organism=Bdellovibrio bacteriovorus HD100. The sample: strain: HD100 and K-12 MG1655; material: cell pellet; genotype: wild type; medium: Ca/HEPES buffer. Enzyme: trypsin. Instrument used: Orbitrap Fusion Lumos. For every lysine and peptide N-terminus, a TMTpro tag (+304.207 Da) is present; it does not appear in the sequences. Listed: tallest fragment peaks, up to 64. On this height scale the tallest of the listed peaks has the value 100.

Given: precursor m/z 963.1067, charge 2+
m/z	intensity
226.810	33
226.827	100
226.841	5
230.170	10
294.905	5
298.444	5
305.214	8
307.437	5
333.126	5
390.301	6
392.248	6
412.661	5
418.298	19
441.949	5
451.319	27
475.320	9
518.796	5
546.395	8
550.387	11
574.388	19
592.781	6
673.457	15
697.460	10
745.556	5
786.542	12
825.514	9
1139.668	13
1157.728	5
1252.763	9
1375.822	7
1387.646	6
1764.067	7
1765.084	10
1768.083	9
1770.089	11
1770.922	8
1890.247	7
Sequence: IGVVLGSGLGAFVK
Probability: 99%
PTMs: only the fixed ones
Theoretical neutral mass: 1924.2007 Da
Precursor error: -0.9 ppm
Backbone bonds with an ion: 10 of 13
Residues whose order the peaks leave open: G6-L9
Interpreted peaks: y1 at 451.319; b1 at 418.298; b3 at 574.388; b4 at 673.457; y9 at 1139.668; b5 at 786.542; y2 at 550.387; y3 at 697.460; b2 at 475.320; y10 at 1252.763; y5 at 825.514; cleaved tag at 305.214; a3 at 546.395; b12 at 1375.822; a1 at 390.301; b10 at 1157.728